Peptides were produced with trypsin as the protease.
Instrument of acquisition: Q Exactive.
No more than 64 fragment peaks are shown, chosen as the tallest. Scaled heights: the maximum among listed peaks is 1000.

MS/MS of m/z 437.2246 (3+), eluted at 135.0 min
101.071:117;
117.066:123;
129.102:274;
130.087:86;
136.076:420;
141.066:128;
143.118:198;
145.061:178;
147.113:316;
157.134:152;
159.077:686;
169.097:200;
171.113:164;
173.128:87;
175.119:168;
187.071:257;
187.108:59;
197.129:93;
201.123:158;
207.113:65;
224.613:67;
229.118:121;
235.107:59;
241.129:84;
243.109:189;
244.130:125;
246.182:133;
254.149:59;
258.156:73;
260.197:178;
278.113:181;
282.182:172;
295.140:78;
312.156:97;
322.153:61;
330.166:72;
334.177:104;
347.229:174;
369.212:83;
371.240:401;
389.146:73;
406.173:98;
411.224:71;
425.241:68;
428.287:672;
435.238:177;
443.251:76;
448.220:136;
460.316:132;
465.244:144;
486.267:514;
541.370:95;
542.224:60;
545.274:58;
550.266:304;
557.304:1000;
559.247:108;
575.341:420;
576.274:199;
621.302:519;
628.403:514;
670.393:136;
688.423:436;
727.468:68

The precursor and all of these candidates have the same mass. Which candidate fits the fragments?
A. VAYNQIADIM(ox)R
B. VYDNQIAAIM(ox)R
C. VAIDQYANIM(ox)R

Final answer: A, VAYNQIADIM(ox)R. For the b and y ions, the match counts are 9 for A, 3 for B and 4 for C.

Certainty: 99%
Fragment assignments: 101.07 imm. Q | 136.08 imm. Y | 143.12 a2 | 171.11 b2 | 175.12 y1 | 258.16 y2-CH4SO | 322.15 y2 | 334.18 b3 | 371.24 y3-CH4SO | 406.17 internal-YNQ | 435.24 y3 | 448.22 b4 | 486.27 y4-CH4SO | 550.27 y4 | 557.30 y5-CH4SO | 559.25 b5-NH3 | 576.27 b5 | 621.30 y5 | 670.39 y6-CH4SO
Likely also present: SGVSLPALK (2+), giving 145.06 b2 | 147.11 y1 | 244.13 b3 | 260.20 y2 | 428.29 y4 | 541.37 y5 | 628.40 y6 | 727.47 y7